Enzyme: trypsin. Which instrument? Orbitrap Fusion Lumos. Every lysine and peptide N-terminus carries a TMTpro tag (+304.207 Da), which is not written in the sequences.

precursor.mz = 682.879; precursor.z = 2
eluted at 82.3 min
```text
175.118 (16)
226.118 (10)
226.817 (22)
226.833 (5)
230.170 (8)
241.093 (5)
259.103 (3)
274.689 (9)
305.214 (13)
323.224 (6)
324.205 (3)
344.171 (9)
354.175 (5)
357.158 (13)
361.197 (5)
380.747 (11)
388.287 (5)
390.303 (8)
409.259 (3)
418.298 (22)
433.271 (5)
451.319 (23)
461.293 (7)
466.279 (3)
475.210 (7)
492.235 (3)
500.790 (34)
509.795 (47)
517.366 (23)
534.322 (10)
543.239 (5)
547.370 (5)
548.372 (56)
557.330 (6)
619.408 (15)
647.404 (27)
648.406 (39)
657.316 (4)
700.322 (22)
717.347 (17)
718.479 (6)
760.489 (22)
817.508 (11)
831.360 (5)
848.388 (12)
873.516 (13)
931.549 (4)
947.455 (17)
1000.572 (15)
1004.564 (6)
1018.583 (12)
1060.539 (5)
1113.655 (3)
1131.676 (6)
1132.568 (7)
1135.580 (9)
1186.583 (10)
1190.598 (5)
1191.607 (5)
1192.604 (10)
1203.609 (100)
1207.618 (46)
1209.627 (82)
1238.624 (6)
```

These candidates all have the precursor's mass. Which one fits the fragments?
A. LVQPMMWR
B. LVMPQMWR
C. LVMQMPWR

B, i.e. LVMPQMWR. Looking at matched b and y ions, we get 9 for A, 11 for B and 9 for C.

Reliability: 99%
Explained peaks:
- 175.118: y1
- 305.214: whole tag
- 344.171: y2-NH3
- 357.158: MPQ internal
- 361.197: y2
- 390.303: a1
- 418.298: b1
- 475.210: y3-NH3
- 492.235: y3
- 517.366: b2
- 543.239: PQMW internal
- 648.406: b3
- 700.322: y5-NH3
- 717.347: y5
- 831.360: y6-NH3
- 848.388: y6
- 873.516: b5
- 947.455: y7
- 1004.564: b6
Likely interfering peptide: QTLLGNSLVVVAPK (3+, m/z 683.10): y1 451.319, b2 534.322, y2 548.372, y3 619.408, b3 647.404, y4 718.479, b4 760.489, b5 817.508, b6 931.549, b7 1018.583